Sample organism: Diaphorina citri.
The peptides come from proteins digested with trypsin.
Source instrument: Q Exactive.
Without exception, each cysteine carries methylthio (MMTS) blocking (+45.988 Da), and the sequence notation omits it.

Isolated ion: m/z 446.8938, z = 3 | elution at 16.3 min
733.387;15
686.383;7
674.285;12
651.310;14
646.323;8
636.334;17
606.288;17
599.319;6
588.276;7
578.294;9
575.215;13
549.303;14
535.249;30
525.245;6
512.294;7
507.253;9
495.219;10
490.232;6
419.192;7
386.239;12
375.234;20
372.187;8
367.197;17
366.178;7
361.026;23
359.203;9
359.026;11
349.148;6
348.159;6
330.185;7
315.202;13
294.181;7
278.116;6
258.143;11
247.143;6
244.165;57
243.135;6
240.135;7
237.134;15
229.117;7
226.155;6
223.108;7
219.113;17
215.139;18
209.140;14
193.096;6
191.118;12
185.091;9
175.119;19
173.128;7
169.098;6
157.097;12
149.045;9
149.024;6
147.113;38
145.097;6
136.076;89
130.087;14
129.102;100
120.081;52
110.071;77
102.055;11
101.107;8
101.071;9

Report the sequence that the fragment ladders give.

Charge 3+ and m/z 446.8938 put the neutral mass of the precursor at 1337.660 Da.

y ions read from the C-terminal end; the starting point is water plus a proton (19.018):
y1 147.113: +128.095 = K
y2 244.165: +97.052 = P
y3 315.202: +71.037 = A
y4 386.239: +71.037 = A
y5 549.303: +163.064 = Y
y6 636.334: +87.031 = S
y7 733.387: +97.053 = P
Difference between MH+ and the last y ion: 605.28 = unidentified residues

We read the b series from the N-terminus, starting from a proton (1.007):
b2 258.143: +257.136 = a gap that may be A + W, or E + K, or R + T (this step gives no order)
b? 372.187: +114.044 = a gap consistent with N, or G + G
b? 535.249: +163.062 = Y
b? 606.288: +71.039 = A

These singly charged ions give only part of the sequence: [257.136][114.044]YAPSYAAPK.

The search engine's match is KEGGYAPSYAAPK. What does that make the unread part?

The gap of 257.136 is KE, calculated 257.138.
The gap of 114.044 is GG, calculated 114.043.
Peptide mass: 1337.662 Da (calculated).

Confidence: 99%
Peak identities: 129.102 y1-18; 136.076 immonium Y; 244.165 y2; 147.113 y1; 535.249 b5; 367.197 y7(2+); 636.334 y6; 606.288 b6; 733.387 y7; 549.303 y5; 130.087 y1-17; 315.202 y3; 386.239 y4; 102.055 immonium E; 258.143 b2; 507.253 a5; 578.294 a6; 101.107 a1; 372.187 b4; 419.192 int. YAPS; 588.276 b6-18; 240.135 b2-18; 226.155 y2-18; 490.232 int. PSYAA; 349.148 int. GGYA; 278.116 int. GGY